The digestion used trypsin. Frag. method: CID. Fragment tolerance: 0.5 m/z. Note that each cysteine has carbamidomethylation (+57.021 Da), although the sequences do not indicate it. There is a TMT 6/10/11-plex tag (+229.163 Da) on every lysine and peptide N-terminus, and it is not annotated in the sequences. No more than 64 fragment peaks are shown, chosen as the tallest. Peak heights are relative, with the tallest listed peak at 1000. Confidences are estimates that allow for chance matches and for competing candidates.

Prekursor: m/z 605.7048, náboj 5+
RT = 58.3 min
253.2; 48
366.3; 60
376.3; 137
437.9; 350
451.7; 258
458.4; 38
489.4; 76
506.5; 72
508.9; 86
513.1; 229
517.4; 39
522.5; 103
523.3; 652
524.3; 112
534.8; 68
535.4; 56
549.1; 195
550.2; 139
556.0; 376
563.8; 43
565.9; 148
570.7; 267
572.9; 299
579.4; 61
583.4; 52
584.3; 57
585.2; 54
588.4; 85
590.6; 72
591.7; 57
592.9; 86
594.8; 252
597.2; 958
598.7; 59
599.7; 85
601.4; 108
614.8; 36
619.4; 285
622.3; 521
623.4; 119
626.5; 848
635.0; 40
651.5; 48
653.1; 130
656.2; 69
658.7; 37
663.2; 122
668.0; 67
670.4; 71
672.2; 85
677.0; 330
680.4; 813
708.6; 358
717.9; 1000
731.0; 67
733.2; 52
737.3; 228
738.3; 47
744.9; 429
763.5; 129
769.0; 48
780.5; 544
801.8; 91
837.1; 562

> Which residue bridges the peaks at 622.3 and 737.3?
Spacing 115.0 -> aspartate (D), residue mass 115.0.

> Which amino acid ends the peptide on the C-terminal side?
It is lysine (K).

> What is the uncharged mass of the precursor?
3023.488 Da = 5 × (m/z − 1.00728).

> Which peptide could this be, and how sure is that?
DRWNNTPMDEALHFGHHDVFK [secure, 99%]

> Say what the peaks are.
y1: 376.3
y2: 523.3
y3: 622.3
y4: 737.3
y5(2+): 437.9
y9(2+): 677.0
y11(2+): 769.0
y11(3+): 513.1
y12(3+): 556.0
b6(2+): 508.9
b9(2+): 680.4
b10(2+): 744.9
b11(2+): 780.5
b12(2+): 837.1
b14(3+): 653.1
b15(3+): 672.2
b16(3+): 717.9
b17(3+): 763.5
y2 isotope: 524.3
y3 isotope: 623.4
y4 isotope: 738.3

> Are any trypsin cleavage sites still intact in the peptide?
1, on the C-terminal side of R2.

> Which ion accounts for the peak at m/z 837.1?
It is b12(2+) at m/z 837.1: the first 12 residues (DRWNNTPMDEAL), charge 2+.

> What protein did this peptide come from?
Glutaminase kidney isoform, mitochondrial (Gls, D3Z7P3), residues 622 to 642.

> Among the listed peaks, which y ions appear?
y1, y2, y3, y4, y5, y9, y11 and y12.